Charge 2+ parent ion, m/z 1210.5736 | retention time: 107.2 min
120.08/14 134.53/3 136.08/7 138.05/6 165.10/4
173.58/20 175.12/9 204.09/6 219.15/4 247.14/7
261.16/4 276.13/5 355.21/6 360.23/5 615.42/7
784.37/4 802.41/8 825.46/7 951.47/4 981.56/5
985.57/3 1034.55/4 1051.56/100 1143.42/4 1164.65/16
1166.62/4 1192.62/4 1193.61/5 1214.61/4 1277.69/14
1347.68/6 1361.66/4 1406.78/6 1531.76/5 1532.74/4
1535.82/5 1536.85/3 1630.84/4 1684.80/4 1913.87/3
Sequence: VFIM(ox)DNC(mmts)EELIPEYLNFIR
Est. probability: 0.99
Close rivals: nothing close
Modified residues: oxidation on M4 and methylthio (MMTS) blocking on C7
Elemental formula: C109H166N24O32S3
Calculated monoisotopic mass: 2419.1262 Da
Precursor mass error: +2.7 ppm
Bonds covered: 11 of 18
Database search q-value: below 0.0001
Protein: Heat shock protein HSP 90-alpha (Hsp90aa1, P07901)
Measured neutral mass: 2419.133 Da
Residues the ladder does not order: V1-F2, D5-N6, P12-E13, Y14-I18
Fragment assignments:
  120.08 Imm-F
  136.08 Imm-Y
  175.12 y1
  219.15 a2
  247.14 b2
  261.16 internal FI
  360.23 b3
  825.46 y6
  1034.55 y8-NH3
  1051.56 y8
  1143.42 b9
  1164.65 y9
  1406.78 y11
  1535.82 y12
  1684.80 y13
  1913.87 y15

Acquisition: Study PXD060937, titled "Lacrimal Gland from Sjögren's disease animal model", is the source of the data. Sampled organism(s): Mus musculus. The sample: material: lacrimal gland; strain: NOR/LtJ (NOD-derived); health: Sjögren's disease model (dry eye); time: 38 weeks of age; extract: urea lysate, S-Trap tryptic digest. The proteins underwent trypsin digestion. Instrument: Orbitrap Fusion ETD, HCD.